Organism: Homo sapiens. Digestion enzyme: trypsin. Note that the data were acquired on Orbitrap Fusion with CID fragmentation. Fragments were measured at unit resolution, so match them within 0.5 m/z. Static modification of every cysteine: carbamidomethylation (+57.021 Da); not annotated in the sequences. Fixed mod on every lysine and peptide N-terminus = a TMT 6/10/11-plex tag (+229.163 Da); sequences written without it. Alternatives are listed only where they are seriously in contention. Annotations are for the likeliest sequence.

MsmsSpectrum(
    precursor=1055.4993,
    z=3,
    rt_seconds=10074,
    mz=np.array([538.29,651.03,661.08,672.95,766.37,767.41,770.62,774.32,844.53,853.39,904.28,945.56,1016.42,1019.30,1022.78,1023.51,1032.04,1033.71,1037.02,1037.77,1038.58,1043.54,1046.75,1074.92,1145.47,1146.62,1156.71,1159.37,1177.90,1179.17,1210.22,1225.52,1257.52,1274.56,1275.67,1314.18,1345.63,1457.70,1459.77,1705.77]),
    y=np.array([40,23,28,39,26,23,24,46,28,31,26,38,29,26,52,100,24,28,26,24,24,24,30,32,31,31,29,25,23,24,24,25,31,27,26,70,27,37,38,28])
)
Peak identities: 538.29 y_4; 766.37 y_6; 853.39 y_7; 1016.42 y_8; 1145.47 y_9; 1274.56 y_10; 1345.63 y_11; 1459.77 y_12; 774.32 b_5; 1457.70 b_11; 1705.77 b_13; 1074.92 b_17^2; 1156.71 b_18^2; 1257.52 b_20^2; 1314.18 b_21^2; 844.53 b_13-18^2; 1275.67 y_10+i
Rank 1: AFVNLPTENELTFNAEEYSDISEM(+15.99)R - near certain, 99%
Elemental formula: C135[13C]4H211N32[15N]O49S
Precursor error: -3.1 ppm
Share of listed intensity explained: 45%
Backbone bonds with an ion: 11 of 24
From protein: Nck-associated protein 1 (NCKAP1, Q9Y2A7)
Protein's organism: Homo sapiens
Order taken from the database: A1-L5, P6-L11, T12-F13, S22-R25